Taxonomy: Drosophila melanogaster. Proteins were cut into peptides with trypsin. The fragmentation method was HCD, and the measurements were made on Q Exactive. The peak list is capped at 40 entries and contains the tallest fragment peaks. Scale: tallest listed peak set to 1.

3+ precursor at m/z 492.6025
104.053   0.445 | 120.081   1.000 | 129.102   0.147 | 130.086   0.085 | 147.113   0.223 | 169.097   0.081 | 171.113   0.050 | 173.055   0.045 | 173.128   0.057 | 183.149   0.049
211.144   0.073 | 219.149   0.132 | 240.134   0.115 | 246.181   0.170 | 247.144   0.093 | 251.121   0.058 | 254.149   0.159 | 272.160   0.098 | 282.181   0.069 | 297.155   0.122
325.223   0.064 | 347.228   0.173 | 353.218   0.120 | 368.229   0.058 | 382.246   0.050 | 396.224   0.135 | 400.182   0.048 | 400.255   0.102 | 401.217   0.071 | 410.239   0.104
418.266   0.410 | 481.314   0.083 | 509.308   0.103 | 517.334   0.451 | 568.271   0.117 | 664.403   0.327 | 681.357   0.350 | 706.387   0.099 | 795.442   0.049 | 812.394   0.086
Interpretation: LPAAGVGDMFVATVK 0.99
Mods: none
Molecular formula: C67H110N16O19S
Calculated monoisotopic mass: 1474.7854 Da
Precursor error: +0.2 ppm
Share of listed intensity explained: 92%
Cleavages seen: 12 of 14
Source protein: Large ribosomal subunit protein uL14 (RpL23, P48159)
Position in protein: 52-66
Precursor neutral mass: 1474.786 Da
Peak labels:
104.053   0.445 "immonium M" | 120.081   1.000 "immonium F" | 129.102   0.147 "y1-18" | 130.086   0.085 "y1-17" | 147.113   0.223 "y1" | 169.097   0.081 "internal-PA" | 171.113   0.050 "internal-VA" | 173.055   0.045 "internal-GD" | 173.128   0.057 "?" | 183.149   0.049 "a2"
211.144   0.073 "b2" | 219.149   0.132 "internal-FV-28" | 240.134   0.115 "internal-PAA" | 246.181   0.170 "y2" | 247.144   0.093 "internal-FV" | 251.121   0.058 "?" | 254.149   0.159 "internal-VAT-18" | 272.160   0.098 "internal-VAT" | 282.181   0.069 "b3" | 297.155   0.122 "internal-PAAG"
325.223   0.064 "a4" | 347.228   0.173 "y3" | 353.218   0.120 "b4" | 368.229   0.058 "?" | 382.246   0.050 "a5" | 396.224   0.135 "internal-PAAGV" | 400.182   0.048 "?" | 400.255   0.102 "y4-18" | 401.217   0.071 "?" | 410.239   0.104 "b5"
418.266   0.410 "y4" | 481.314   0.083 "a6" | 509.308   0.103 "b6" | 517.334   0.451 "y5" | 568.271   0.117 "?" | 664.403   0.327 "y6" | 681.357   0.350 "b8" | 706.387   0.099 "?" | 795.442   0.049 "y7" | 812.394   0.086 "b9"